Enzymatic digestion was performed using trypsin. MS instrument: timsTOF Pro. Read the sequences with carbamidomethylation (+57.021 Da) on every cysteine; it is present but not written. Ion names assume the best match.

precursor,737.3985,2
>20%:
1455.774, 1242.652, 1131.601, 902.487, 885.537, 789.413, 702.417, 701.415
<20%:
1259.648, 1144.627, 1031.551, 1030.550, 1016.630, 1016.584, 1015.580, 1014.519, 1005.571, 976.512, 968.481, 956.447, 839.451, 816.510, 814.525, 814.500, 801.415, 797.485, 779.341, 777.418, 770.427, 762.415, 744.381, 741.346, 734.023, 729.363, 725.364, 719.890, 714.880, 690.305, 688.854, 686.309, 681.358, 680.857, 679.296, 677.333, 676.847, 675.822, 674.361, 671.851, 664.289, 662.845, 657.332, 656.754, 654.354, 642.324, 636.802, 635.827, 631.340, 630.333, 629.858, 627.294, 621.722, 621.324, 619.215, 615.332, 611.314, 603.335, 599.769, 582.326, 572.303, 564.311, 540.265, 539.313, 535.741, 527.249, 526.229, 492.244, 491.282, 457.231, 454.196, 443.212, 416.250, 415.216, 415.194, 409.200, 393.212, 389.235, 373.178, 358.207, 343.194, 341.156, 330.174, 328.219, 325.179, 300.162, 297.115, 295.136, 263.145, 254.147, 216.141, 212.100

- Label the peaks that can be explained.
  389.24  y3 +IEK
603.34  y5 +DV
789.41  y6 +W
902.49  y7 +I
1030.55  y8 +Q
1131.60  y9 +T
1259.65  y10 +Q
630.33  y10++
680.86  y11++ +T
343.19  b3 +LTQ
572.30  b5 +TQ
1242.65  y10-NH3
621.32  y10-H2O++
671.85  y11-H2O++
968.48  b8-H2O
415.19  int. IWD
457.23  int. DVIE
681.36  y11++ isotope
1031.55  y8 isotope

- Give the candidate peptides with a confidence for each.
  LTQTQIWDVIEK
Posterior probability: 0.99
Another precursor seems to contribute: TIIEEAIPIVSGTK, charge 2, m/z 735.92; its peaks: b3 328.22, y5 491.28, y7 701.42, b7 770.43, y8 814.50, y9 885.54